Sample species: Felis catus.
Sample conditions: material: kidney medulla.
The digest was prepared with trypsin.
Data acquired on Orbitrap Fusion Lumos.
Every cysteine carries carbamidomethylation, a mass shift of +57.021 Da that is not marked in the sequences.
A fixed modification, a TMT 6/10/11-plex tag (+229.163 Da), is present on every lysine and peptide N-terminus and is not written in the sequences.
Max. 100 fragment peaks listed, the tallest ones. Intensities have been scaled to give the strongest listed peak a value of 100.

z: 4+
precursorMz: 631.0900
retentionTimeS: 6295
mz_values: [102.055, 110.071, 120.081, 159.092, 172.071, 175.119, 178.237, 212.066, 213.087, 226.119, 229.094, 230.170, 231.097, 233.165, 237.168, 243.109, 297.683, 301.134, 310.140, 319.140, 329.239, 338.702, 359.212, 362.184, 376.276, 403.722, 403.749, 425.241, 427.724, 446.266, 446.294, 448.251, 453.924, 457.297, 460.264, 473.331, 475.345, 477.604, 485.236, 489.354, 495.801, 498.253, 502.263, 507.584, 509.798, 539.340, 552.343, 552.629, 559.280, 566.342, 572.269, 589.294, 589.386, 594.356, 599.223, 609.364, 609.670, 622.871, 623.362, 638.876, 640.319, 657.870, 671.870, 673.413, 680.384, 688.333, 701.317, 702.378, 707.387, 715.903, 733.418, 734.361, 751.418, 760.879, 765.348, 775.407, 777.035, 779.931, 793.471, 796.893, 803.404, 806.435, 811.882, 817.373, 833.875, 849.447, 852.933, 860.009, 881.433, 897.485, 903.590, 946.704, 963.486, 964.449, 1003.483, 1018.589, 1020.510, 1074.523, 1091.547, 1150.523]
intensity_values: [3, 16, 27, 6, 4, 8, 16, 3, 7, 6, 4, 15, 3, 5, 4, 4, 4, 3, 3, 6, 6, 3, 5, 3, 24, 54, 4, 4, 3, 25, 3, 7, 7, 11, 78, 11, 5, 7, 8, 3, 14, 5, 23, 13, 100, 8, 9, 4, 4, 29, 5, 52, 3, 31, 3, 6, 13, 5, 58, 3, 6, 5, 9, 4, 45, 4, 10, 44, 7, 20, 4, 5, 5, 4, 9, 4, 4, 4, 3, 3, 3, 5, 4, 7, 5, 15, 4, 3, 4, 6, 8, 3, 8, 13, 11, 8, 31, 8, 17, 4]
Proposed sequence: VAGHPDIVINNAAGNFISPTER
Conf.: near certain
Molecular formula: C108[13C]4H178N31[15N]O34 | Theoretical neutral mass: 2520.3288 Da | Share of listed intensity explained: 68% | Bonds covered: 17 of 21 | Source protein: 2,4-dienoyl-CoA reductase 1 (NADK, A0ABI7YMC4) | Protein's organism: Felis catus | Precursor neutral mass: 2520.331 Da
Assignments:
- 509.798: b8++
- 460.264: b7++
- 623.362: b10++
- 403.722: b6++
- 589.294: y5
- 680.384: b11++
- 702.378: y6
- 594.356: b4
- 1020.510: y9
- 566.342: b9++
- 120.081: F immonium
- 502.263: y4
- 715.903: b12++
- 1091.547: y10
- 110.071: H immonium
- 849.447: y7
- 230.170: tag ion
- 457.297: b3
- 1003.483: y9-NH3
- 671.870: b11-NH3++
- 1074.523: y10-NH3
- 175.119: y1
- 485.236: y4-NH3
- 1018.589: b8
- 963.486: y8
- 707.387: b12-NH3++
- 213.087: internal PD
- 319.140: internal GNF
- 329.239: b1
- 572.269: y5-NH3
- 751.418: b13++
- 806.435: b6
- 779.931: b14++
- 297.683: b4++
- 172.071: internal GN
- 229.094: internal NN
- 425.241: internal PDIV
- 243.109: internal AGN
- 102.055: E immonium
- 231.097: internal TE